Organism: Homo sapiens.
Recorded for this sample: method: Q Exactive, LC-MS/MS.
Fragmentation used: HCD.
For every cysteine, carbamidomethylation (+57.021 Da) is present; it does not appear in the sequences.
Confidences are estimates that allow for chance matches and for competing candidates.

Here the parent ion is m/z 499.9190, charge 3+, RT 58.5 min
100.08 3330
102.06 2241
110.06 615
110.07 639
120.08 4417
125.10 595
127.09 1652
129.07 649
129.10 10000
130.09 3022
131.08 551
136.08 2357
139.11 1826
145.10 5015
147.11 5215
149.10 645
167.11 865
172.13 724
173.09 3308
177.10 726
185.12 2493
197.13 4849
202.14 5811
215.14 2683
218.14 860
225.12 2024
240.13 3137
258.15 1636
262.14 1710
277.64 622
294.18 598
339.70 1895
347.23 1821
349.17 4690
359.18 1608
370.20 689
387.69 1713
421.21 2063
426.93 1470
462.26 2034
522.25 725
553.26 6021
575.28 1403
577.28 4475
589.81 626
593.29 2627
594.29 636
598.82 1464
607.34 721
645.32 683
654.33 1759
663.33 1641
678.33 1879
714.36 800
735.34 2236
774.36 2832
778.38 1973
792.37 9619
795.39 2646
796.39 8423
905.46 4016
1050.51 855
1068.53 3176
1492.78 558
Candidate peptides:
1. ATEKYLGGTDDTVK [almost certain]
Calculated mass: 1496.7359 Da
Mass error: -0.5 ppm
Intensity explained: 55%
Cleavages seen: 11 of 13
Species: Homo sapiens
Annotated peaks: 147.11: y1; 347.23: y3; 462.26: y4; 577.28: y5; 678.33: y6; 735.34: y7; 792.37: y8; 905.46: y9; 1068.53: y10; 598.82: y11(2+); 663.33: y12(2+); 173.09: b2; 593.29: b5; 129.10: y1-H2O; 130.09: y1-NH3; 359.18: y7-H2O(2+); 774.36: y8-H2O; 387.69: y8-H2O(2+); 1050.51: y10-H2O; 589.81: y11-H2O(2+); 654.33: y12-H2O(2+); 575.28: b5-H2O; 145.10: a2; 240.13: internal EK-H2O; 258.15: internal EK; 421.21: internal EKY; 522.25: internal TEKY; 102.06: Imm-E; 136.08: Imm-Y